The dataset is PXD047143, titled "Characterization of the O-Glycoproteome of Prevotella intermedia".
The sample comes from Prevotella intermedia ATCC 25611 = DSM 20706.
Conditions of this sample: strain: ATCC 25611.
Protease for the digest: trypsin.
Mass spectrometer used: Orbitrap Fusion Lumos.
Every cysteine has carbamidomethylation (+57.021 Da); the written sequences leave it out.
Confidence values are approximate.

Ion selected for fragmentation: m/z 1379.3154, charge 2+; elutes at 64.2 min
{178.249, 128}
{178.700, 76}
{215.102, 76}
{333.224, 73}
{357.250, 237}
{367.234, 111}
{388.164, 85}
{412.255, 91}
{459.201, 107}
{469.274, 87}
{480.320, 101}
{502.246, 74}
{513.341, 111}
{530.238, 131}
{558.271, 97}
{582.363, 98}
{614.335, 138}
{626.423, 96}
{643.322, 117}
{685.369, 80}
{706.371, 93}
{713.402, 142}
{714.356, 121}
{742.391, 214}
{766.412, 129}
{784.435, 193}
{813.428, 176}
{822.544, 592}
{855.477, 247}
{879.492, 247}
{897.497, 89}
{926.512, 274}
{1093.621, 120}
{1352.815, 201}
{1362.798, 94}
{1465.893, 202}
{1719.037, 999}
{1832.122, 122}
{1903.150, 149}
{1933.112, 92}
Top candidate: VIIAGAGMAAALPGVIAASTSLPVIGVPIK
Confidence: high, 90%
Chemical formula: C127H221N31O34S; Intensity explained: 57%; From protein: N5-carboxyaminoimidazole ribonucleotide mutase (purE, A0A2M8TVV9); Location: 60-89; Protein's organism: Prevotella intermedia; Order not fixed by the main ion series: V1-G7, P13-V15, A17-L22, P23-V24, G26-V27, P28-K30
Peak labels:
y3 357.25
internal LPGV 367.23
y5 513.34
b7 582.36
y6 626.42
b8 713.40
b9 784.44
y8 822.54
b10 855.48
b11 926.51
y14 1352.82
y15 1465.89
y18 1719.04
y19 1832.12
y20 1903.15